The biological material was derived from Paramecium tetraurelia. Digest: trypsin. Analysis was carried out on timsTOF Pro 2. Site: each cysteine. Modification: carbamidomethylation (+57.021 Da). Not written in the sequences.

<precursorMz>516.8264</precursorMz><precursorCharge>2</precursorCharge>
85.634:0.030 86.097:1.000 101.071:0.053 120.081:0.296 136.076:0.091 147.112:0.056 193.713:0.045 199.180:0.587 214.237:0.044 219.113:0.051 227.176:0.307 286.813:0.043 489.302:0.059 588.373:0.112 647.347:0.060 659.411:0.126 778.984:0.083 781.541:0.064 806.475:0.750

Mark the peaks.
y1 +K 147.112 | y4 +QTL 489.302 | y5 +V 588.373 | y6 +A 659.411 | y7 +F 806.475 | b2 +LL 227.176 | a2 199.180 | internal-FA 219.113 | immonium L/I 86.097 | immonium Q 101.071 | immonium F 120.081

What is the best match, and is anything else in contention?
LLFAVQTLK - confident, 99%

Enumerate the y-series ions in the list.
y1, y4, y5, y6 and y7.

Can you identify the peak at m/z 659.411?
The annotation at m/z 659.411 is y6, which stands for the last 6 residues (AVQTLK), charge 1+.

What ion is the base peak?
Ion immonium L/I is the peak at m/z 86.097: the immonium ion of leucine or isoleucine.